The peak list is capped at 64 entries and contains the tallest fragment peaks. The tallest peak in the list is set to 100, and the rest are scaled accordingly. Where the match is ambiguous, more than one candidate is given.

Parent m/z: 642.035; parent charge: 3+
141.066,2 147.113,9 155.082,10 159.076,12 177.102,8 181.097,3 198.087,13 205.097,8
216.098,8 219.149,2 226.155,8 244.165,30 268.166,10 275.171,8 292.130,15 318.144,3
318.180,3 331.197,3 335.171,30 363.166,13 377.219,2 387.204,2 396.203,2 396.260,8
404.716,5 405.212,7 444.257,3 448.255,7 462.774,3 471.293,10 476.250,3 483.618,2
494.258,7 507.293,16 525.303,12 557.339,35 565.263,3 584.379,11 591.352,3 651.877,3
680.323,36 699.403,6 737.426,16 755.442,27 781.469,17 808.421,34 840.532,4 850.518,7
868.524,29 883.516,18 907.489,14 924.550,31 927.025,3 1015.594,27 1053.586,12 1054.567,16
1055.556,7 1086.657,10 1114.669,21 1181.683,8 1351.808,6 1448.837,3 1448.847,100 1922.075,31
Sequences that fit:
* ASGFLPGIKEPKDLPVGAK (99%)
Modified residues: none | Chemical formula: C89H146N22O25 | Bond coverage: 13 of 18 | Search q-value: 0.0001 | Protein: Putative nucleic-acid-binding protein (NVIE_020320, A0A060HI82) | Protein positions: 94-112
Ion assignments: 141.066 = b(2)-H2O, 147.113 = y(1), 159.076 = b(2), 198.087 = b(3)-H2O, 216.098 = b(3), 268.166 = internal LPG, 275.171 = y(3), 292.130 = internal SGF, 318.180 = internal GFL, 335.171 = a(4), 363.166 = b(4), 396.260 = internal PGIK, 405.212 = internal SGFL, 448.255 = a(5), 462.774 = y(9)^2, 471.293 = y(5), 476.250 = b(5), 525.303 = internal PGIKE, 584.379 = y(6), 591.352 = y(11)^2, 699.403 = y(7), 781.469 = y(15)^2, 883.516 = y(17)^2, 924.550 = y(9), 927.025 = y(18)^2, 1053.586 = y(10), 1181.683 = y(11), 1448.847 = y(14)

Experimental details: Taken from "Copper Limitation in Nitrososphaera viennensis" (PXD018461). The sample was taken from Nitrososphaera viennensis EN76. Digestion: trypsin. Tandem mass spectra were obtained on Q Exactive Plus. Charge deconvolution was applied to those fragments whose charge was readable.